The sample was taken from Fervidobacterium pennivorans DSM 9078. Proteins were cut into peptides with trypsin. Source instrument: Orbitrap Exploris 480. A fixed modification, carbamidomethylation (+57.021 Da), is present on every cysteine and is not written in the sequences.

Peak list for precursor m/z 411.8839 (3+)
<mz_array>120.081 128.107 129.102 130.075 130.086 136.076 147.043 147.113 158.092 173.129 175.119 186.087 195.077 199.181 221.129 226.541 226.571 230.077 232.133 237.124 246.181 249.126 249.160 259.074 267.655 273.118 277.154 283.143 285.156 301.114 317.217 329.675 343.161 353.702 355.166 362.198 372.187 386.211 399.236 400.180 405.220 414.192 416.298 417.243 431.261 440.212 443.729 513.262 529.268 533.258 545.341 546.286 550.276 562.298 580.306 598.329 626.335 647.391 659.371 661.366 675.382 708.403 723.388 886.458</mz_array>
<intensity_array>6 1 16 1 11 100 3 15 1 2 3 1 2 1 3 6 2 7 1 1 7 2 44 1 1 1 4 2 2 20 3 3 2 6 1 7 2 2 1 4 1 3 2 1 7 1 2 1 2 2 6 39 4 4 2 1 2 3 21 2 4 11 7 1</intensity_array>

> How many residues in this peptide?
10 residues long.

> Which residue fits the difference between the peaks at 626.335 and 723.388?
Between the peaks lies a gap of 97.053, matching proline (P), for which the residue mass is 97.053.

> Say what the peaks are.
175.12 (y1 +R), 626.34 (y5), 723.39 (y6 +P), 362.20 (y6²⁺), 886.46 (y7 +Y), 443.73 (y7²⁺), 158.09 (y1-NH3), 173.13 (a2), 120.08 (imm F), 136.08 (imm Y)

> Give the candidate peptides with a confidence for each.
VTFYPGKEHR
Estimated confidence: 0.98
Next best: -

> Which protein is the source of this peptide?
Probable 2,3-bisphosphoglycerate-independent phosphoglycerate mutase (apgM, H9UC07), residues 153 to 162.

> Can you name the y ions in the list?
y1, y5, y6 and y7.